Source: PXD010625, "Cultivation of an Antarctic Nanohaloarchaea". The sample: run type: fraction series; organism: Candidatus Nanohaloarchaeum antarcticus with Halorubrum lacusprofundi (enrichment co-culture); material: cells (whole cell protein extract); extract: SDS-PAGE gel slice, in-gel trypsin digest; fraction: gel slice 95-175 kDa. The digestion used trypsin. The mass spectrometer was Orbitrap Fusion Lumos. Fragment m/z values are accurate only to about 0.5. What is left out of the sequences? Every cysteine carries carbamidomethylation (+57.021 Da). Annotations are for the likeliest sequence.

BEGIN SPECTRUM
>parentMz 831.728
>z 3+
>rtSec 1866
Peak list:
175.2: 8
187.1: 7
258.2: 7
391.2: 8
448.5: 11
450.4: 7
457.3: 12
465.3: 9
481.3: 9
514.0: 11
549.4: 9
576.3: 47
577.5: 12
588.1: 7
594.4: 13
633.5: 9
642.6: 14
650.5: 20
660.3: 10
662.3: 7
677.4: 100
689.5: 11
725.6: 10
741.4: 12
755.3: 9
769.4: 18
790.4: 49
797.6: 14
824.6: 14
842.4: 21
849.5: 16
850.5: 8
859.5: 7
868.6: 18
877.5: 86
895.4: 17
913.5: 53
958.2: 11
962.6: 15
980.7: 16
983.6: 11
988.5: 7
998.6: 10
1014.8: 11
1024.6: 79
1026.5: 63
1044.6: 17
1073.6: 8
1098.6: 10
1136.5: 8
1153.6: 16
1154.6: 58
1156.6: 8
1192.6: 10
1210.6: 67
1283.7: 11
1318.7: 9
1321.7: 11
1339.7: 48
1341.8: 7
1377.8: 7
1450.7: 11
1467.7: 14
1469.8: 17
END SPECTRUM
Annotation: 175.2: y1 +R, 391.2: y3 +SE, 576.3: y5 +GQ, 677.4: y6 +T, 790.4: y7 +I, 877.5: y8 +S, 1024.6: y9 +F, 1153.6: y10 +E, 1210.6: y11 +G, 1339.7: y12 +E, 1467.7: y13 +Q, 481.3: b4, 594.4: b5 +L, 741.4: b6 +M(+15.99), 842.4: b7 +T, 913.5: b8 +A, 457.3: b8++, 1026.5: b9 +I, 514.0: b9++, 1154.6: b10 +Q, 1283.7: b11 +E, 642.6: b11++, 1469.8: b13 +GE, 187.1: y3-H2O++, 660.3: y6-NH3, 859.5: y8-H2O, 1192.6: y11-H2O, 1321.7: y12-H2O, 1450.7: y13-NH3, 725.6: y13-H2O++, 895.4: b8-H2O, 633.5: b11-H2O++, 1136.5: y10-NH3 or b10-H2O, 577.5: y5 isotope
Assignment: SQQHLM(+15.99)TAIQEGEFSITGQSER - 0.99
Bond coverage: 16 of 21 | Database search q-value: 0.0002 | Observed mass: 2492.162 Da | Order taken from the database: S1-H4, G18-Q19, S20-E21